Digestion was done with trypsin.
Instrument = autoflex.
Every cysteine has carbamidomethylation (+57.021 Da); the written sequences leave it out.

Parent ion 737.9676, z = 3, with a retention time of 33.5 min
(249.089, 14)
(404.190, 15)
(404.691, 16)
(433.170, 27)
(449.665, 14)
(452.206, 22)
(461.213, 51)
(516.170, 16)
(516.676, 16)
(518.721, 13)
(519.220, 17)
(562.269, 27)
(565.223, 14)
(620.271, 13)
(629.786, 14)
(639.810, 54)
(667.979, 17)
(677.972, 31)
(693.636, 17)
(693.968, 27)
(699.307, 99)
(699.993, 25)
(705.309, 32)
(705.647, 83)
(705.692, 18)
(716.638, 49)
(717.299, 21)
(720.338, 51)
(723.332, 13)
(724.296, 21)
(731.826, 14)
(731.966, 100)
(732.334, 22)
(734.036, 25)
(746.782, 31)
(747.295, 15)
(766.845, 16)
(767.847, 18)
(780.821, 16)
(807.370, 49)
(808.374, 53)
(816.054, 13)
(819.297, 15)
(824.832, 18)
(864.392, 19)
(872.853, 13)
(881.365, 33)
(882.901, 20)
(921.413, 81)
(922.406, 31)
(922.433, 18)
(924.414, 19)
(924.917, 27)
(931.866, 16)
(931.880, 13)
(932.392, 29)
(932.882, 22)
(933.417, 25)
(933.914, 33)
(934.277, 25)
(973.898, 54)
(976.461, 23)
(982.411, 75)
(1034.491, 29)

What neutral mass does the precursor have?
In daltons, 2210.881, from (m/z − 1.00728) × 3.

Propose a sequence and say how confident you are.
TM[Oxidation]TTNSS[Phospho]DPFLNSGTYHSR
Conf.: fairly confident

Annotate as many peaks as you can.
249.089 [b2] | 404.190 [y7 2+] | 404.691 [y7 2+ isotope] | 433.170 [b4-H2O] | 452.206 [y8-H2O 2+] | 461.213 [y8 2+] | 562.269 [y4] | 565.223 [b5] | 639.810 [y11 2+] | 705.309 [prec-H3PO4 3+] | 716.638 [prec-CH4SO 3+] | 720.338 [y6] | 731.826 [y13-H3PO4 2+] | 731.966 [prec-H2O 3+] | 780.821 [y13 2+] | 807.370 [y7] | 872.853 [y15-NH3 2+] | 881.365 [y15 2+] | 882.901 [y16-H3PO4 2+] | 921.413 [y8] | 931.880 [y16 2+] | 933.417 [y17-H3PO4 2+] | 933.914 [y17-H3PO4 2+ isotope] | 934.277 [b8] | 973.898 [y17-NH3 2+] | 982.411 [y17 2+] | 1034.491 [y9]

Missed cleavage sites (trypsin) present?
No site was missed.